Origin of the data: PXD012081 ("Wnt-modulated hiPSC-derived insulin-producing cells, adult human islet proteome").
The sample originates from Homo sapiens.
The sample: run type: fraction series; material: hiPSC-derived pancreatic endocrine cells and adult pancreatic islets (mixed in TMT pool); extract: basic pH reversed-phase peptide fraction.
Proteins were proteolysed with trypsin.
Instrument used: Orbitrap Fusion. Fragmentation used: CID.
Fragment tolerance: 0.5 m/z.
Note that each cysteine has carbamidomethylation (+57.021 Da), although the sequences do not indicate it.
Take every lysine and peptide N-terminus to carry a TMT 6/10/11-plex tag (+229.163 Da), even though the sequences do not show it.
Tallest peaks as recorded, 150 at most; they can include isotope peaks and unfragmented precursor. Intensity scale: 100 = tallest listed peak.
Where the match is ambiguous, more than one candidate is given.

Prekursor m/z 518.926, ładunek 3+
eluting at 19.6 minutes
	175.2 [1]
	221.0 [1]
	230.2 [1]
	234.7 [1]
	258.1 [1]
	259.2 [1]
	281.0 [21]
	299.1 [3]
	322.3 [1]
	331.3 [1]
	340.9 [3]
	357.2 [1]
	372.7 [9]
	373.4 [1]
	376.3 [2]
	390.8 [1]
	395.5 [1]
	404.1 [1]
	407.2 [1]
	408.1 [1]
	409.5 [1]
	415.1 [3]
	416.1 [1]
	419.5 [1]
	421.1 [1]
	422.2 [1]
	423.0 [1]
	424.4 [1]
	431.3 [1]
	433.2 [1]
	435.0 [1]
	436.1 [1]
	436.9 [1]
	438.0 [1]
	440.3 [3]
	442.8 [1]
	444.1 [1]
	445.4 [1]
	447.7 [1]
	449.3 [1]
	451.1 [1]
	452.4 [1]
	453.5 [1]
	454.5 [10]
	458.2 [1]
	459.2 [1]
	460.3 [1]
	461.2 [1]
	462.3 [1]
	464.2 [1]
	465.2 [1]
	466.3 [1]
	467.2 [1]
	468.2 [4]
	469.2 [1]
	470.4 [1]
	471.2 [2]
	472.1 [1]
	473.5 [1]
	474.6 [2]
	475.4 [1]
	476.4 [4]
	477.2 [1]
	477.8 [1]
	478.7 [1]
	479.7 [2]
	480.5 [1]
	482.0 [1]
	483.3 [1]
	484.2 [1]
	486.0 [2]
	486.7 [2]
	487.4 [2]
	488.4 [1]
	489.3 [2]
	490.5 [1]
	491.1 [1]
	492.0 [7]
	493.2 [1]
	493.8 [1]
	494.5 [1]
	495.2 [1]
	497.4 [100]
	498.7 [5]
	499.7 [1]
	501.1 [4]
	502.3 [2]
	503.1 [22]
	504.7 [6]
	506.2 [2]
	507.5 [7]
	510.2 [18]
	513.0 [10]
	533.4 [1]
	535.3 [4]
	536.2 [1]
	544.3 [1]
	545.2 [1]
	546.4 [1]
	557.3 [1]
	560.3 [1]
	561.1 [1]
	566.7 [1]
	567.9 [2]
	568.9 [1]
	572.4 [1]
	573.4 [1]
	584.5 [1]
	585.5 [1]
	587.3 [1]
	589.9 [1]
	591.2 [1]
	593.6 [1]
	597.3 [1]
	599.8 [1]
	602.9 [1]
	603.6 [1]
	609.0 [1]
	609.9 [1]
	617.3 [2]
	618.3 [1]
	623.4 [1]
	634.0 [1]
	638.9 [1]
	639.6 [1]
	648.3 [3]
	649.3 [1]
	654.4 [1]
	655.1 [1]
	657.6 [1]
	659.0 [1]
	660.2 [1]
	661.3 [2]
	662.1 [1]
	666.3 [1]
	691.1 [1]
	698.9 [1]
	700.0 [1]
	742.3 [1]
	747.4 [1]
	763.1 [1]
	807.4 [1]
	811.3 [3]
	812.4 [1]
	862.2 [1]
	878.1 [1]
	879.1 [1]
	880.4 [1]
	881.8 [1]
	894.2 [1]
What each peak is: 535.3: y4 | 648.3: y5 | 811.3: y6 | 468.2: b2 | 299.1: b3 2+ | 372.7: b4 2+ | 454.5: b5 2+ | 567.9: b7 2+ | 440.3: a2 | 513.0: prec-H2O 3+ | 469.2: b2 iso1 | 536.2: y4 iso1 | 649.3: y5 iso1 | 812.4: y6 iso1
Call: THEM(ox)YLNVM(ox)R
Chance of being right: 90%
Modifications: oxidation on M4 and oxidation on M9
Formula: C63[13C]4H108N17[15N]O20S2
Matched intensity: 16%
Bond coverage: 6 of 9
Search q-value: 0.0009
From protein: Phosphatidylinositol 3-kinase catalytic subunit type 3 (PIK3C3, Q8NEB9)
Protein positions: 513-522
Precursor neutral mass: 1553.756 Da